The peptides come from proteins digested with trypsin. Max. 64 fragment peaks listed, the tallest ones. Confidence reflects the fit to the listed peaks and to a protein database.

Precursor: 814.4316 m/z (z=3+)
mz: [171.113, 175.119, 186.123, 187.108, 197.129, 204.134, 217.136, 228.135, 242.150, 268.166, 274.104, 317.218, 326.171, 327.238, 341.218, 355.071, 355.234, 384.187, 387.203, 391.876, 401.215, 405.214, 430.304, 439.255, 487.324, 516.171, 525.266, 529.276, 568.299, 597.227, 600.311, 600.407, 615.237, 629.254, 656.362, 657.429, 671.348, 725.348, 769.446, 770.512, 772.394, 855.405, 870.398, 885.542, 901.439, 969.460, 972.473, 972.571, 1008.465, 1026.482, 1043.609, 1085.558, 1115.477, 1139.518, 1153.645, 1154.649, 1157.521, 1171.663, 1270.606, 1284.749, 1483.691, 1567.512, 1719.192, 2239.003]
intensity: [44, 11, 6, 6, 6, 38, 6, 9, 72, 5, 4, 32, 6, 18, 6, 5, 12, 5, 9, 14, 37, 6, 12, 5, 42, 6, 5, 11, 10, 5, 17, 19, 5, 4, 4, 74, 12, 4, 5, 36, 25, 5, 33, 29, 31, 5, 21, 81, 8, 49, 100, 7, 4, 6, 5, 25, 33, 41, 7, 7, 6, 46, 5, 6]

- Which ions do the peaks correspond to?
  y2+ (204.13) | y3+ (317.22) | y4+ (430.30) | y5+ (487.32) | y6+ (600.41) | y7+ (657.43) | y8+ (770.51) | y9+ (885.54) | y10+ (972.57) | y11+ (1043.61) | y12+ (1171.66) | y13+ (1284.75) | b2+ (171.11) | b3+ (242.15) | b4+ (355.23) | b10+ (870.40) | b11+ (969.46) | b12+ (1026.48) | b13+ (1157.52) | b14+ (1270.61) | y2-H2O+ (186.12) | y2-NH3+ (187.11) | y12-H2O+ (1153.65) | y12-NH3+ (1154.65) | b12-H2O+ (1008.47) | b13-H2O+ (1139.52) | a4+ (327.24) | int GLG (228.14) | int ASD (274.10) | int LGLG (341.22)

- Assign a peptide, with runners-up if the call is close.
  VAAIGDGGNDVGMIQASDLGLGLLGK
ID confidence: 0.99
Alternative assignments: none in contention
Probably co-isolated: VSVFAPVELESEALAETAAQPER, charge 3, m/z 815.08; its peaks: y1+ (175.12) | y3+ (401.22) | y4+ (529.28) | y5+ (600.31) | y6+ (671.35) | y7+ (772.39) | y8+ (901.44) | y9+ (972.47) | y10+ (1085.56)